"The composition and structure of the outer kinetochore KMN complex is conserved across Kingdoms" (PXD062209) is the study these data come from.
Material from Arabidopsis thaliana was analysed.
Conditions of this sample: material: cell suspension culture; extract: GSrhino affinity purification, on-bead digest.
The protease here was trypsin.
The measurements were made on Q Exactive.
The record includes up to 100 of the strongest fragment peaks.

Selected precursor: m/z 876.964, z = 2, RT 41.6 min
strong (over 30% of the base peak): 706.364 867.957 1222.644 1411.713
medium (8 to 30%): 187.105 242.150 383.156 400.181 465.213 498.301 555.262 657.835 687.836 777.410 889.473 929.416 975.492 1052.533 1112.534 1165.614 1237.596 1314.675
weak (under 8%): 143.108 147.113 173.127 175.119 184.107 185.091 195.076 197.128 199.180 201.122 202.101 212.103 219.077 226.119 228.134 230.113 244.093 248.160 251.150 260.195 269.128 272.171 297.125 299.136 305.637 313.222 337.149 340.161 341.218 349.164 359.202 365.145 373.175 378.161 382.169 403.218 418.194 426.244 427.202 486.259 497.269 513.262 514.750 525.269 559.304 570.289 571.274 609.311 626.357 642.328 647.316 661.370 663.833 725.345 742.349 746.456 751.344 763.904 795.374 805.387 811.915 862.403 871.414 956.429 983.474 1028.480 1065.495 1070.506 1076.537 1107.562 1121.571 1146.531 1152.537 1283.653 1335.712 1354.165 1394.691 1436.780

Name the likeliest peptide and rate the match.
QTSTIGLYDLYHITK [secure]

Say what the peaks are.
ion	m/z
y1	147.113
y2	248.160
y4	498.301
y5	661.370
y7	889.473
y8	1052.533
y9	1165.614
y10	1222.644
y11	1335.712
y12	1436.780
b2	230.113
b4	418.194
b2-H2O	212.103
b3-H2O	299.136
b4-H2O	400.181
b5-H2O	513.262
b6-H2O	570.289
b6-NH3	571.274
b11-H2O	1237.596
b12-H2O++	687.836
precursor-H2O++	867.957
TSTI internal	403.218